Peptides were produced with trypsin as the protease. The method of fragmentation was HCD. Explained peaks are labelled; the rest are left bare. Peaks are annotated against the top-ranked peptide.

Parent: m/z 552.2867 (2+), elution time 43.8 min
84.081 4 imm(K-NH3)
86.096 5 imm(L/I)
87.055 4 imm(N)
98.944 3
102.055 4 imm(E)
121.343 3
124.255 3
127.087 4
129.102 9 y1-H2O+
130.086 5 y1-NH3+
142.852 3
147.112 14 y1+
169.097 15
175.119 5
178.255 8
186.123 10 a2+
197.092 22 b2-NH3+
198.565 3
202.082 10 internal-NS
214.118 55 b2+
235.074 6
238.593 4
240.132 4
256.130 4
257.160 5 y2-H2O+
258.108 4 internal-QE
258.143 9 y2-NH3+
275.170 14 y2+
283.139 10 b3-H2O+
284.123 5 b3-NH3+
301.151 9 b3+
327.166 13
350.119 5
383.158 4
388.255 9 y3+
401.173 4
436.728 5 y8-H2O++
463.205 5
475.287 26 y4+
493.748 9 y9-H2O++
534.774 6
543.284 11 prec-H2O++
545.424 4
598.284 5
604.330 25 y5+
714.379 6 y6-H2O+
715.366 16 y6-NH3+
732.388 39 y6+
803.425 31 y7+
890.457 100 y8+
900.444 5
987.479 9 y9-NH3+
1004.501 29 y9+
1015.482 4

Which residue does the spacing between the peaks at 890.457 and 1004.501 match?
Subtraction gives 114.044, which matches the residue mass of asparagine (N) (114.043).

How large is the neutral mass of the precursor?
Taking the proton mass 1.00728 off the m/z and then multiplying by 2 gives 1102.559 Da.

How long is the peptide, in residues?
It has 10 residues.

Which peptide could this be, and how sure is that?
* VNSAQESIQK: confident, 99%

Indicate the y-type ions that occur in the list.
y1, y2, y3, y4, y5, y6, y7, y8 and y9.

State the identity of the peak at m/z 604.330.
The annotation at m/z 604.330 is y5+, which stands for the last 5 residues (ESIQK), charge 1+.